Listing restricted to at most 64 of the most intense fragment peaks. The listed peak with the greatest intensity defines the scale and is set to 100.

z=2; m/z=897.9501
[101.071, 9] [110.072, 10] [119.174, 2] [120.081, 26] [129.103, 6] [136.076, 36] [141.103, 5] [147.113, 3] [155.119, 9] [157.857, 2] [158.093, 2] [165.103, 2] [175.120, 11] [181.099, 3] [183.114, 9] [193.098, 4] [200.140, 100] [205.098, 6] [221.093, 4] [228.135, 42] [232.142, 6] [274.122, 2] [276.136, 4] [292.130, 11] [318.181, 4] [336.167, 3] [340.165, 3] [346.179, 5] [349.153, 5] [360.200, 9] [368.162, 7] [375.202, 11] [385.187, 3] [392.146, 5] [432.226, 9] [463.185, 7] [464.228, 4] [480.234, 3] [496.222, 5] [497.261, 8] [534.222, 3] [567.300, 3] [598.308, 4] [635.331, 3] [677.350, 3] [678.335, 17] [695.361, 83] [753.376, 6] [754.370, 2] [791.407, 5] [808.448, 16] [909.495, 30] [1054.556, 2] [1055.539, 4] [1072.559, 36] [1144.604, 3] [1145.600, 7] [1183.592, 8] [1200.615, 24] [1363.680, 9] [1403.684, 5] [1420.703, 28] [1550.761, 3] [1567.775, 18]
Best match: NIFGYQYTIPTHQGR, probability 0.99
Chemical formula: C82H119N23O23
Intensity explained: 85%
Bond coverage: 13 of 14
Order taken from the database: N1-I2
Ions assigned:
[101.071, 9] [Imm-Q] [110.072, 10] [Imm-H] [119.174, 2] [unknown] [120.081, 26] [Imm-F] [129.103, 6] [unknown] [136.076, 36] [Imm-Y] [141.103, 5] [unknown] [147.113, 3] [unknown] [155.119, 9] [unknown] [157.857, 2] [unknown] [158.093, 2] [y1-NH3] [165.103, 2] [unknown] [175.120, 11] [y1] [181.099, 3] [unknown] [183.114, 9] [unknown] [193.098, 4] [GY-CO internal] [200.140, 100] [a2] [205.098, 6] [FG internal] [221.093, 4] [GY internal] [228.135, 42] [b2] [232.142, 6] [y2] [274.122, 2] [unknown] [276.136, 4] [unknown] [292.130, 11] [YQ internal] [318.181, 4] [IFG internal] [336.167, 3] [PTH internal] [340.165, 3] [unknown] [346.179, 5] [unknown] [349.153, 5] [GYQ internal] [360.200, 9] [y3] [368.162, 7] [FGY internal] [375.202, 11] [b3] [385.187, 3] [unknown] [392.146, 5] [unknown] [432.226, 9] [b4] [463.185, 7] [unknown] [464.228, 4] [PTHQ internal] [480.234, 3] [y4-NH3] [496.222, 5] [FGYQ internal] [497.261, 8] [y4] [534.222, 3] [unknown] [567.300, 3] [unknown] [598.308, 4] [y5] [635.331, 3] [unknown] [677.350, 3] [y6-H2O] [678.335, 17] [y6-NH3] [695.361, 83] [y6] [753.376, 6] [unknown] [754.370, 2] [unknown] [791.407, 5] [unknown] [808.448, 16] [y7] [909.495, 30] [y8] [1054.556, 2] [y9-H2O] [1055.539, 4] [y9-NH3] [1072.559, 36] [y9] [1144.604, 3] [unknown] [1145.600, 7] [unknown] [1183.592, 8] [y10-NH3] [1200.615, 24] [y10] [1363.680, 9] [y11] [1403.684, 5] [y12-NH3] [1420.703, 28] [y12] [1550.761, 3] [unknown] [1567.775, 18] [y13]

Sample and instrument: Conditions of this sample: organism: human gut metagenome; material: feces; clinical group: healthy. The digestion used trypsin. MS/MS on orbitrap, fragmentation by HCD.